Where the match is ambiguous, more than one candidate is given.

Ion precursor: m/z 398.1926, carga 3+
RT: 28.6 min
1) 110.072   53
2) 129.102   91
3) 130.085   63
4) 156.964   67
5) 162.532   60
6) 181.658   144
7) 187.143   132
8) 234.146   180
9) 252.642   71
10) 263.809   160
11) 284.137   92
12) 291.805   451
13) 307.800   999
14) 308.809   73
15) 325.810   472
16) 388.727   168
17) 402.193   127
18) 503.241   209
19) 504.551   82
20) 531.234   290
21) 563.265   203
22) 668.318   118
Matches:
1) RMNEVAEESK, probability 0.90
Mods: none | Calculated mass: 1191.5554 Da | Precursor mass error: +0.5 ppm | Matched intensity: 27% | Bond coverage: 4 of 9 | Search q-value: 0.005 | Neutral mass: 1191.556 Da
Ion assignments: 129.10 = y1-H2O; 130.09 = y1-NH3; 234.15 = y2; 402.19 = b3; 503.24 = a4; 531.23 = b4; 563.27 = y5

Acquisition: Species sampled: Arabidopsis thaliana. Sample conditions: material: leaf; extract: anti-GFP immunoprecipitate, on-bead tryptic digest. The proteins were cleaved with trypsin. What were the spectra measured on? LTQ Orbitrap.